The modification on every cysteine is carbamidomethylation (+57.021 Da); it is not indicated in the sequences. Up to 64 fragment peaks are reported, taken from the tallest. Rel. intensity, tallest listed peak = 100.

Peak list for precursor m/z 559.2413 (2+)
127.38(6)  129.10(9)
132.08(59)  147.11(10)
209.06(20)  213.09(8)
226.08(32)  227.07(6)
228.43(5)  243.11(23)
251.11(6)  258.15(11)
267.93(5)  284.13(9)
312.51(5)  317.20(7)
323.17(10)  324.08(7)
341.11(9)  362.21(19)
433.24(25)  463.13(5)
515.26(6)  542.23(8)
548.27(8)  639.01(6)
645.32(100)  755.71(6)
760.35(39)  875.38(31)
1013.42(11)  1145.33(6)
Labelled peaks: y1 +K 147.11; y3 +SQ 362.21; y4 +A 433.24; y5 +D 548.27; y6 +P 645.32; y6^2 323.17; y7 +D 760.35; y8 +D 875.38; b2 +NQ 243.11; y1-18 129.10; y2-17 258.15; b2-17 226.08; b3-17 341.11; DP internal 213.09; PDA internal 284.13
Top hit: NQDDPDASQK
Certainty: firm
Share of listed intensity explained: 66%; Backbone bonds with an ion: 7 of 9; Source protein: DnaJ homolog shv (LOC113493285, A0A7E5VFE9); Protein positions: 57-66; Taxon: Trichoplusia ni; Precursor neutral mass: 1116.468 Da; Residues whose order the peaks leave open: N1-Q2, S8-Q9

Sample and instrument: The material is from Trichoplusia ni. Sample conditions: strain: High Five cells; material: purified recombinant human UBR4/KCMF1/CALM1 complex with copurified insect proteins; extract: HisTrap affinity and size-exclusion purification. Proteins were digested with trypsin. Instrument: Orbitrap Exploris 480 (fragmentation by HCD).